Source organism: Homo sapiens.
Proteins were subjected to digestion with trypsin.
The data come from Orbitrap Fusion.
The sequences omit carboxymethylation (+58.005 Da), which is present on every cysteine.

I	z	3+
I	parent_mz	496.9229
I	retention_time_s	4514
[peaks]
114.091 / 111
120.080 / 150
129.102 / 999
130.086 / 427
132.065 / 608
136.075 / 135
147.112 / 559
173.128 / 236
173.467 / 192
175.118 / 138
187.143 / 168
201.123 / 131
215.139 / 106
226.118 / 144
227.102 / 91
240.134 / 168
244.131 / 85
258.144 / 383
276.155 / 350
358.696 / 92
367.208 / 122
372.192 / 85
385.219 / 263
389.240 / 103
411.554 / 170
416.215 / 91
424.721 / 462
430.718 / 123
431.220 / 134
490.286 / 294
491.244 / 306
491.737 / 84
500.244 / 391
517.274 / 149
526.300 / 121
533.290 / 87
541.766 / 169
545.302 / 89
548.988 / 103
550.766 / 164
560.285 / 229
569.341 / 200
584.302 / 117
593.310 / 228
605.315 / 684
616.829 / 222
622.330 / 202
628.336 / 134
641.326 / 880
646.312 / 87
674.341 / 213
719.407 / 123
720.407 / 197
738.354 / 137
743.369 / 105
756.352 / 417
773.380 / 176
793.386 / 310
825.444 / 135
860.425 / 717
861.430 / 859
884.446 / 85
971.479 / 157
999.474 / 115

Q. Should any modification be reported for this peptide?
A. Yes. To be listed: formylation on the N-terminus.

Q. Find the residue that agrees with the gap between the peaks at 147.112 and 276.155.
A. A residue mass of 129.043, that of glutamate (E), matches the observed gap of 129.043.

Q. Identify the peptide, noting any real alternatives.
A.
- [Formyl]-LDLRDDKDTIEK | fairly high

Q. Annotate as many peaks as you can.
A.
ion	m/z
a_1	114.091
y_1-H2O	129.102
y_1-NH3	130.086
y_1	147.112
internal TI-CO	187.143
internal TI	215.139
internal DK	244.131
y_2-H2O	258.144
y_2	276.155
y_6-NH3^2	358.696
y_6^2	367.208
internal DLR	385.219
y_3	389.240
y_10^3	411.554
y_7^2	424.721
y_4	490.286
precursor-NH3^3	491.244
b_8^2	500.244
b_4	526.300
b_9^2	550.766
y_9^2	560.285
y_5	605.315
y_10^2	616.829
b_5	641.326
y_11^2	674.341
b_6	756.352
b_7	884.446
a_8	971.479
b_8	999.474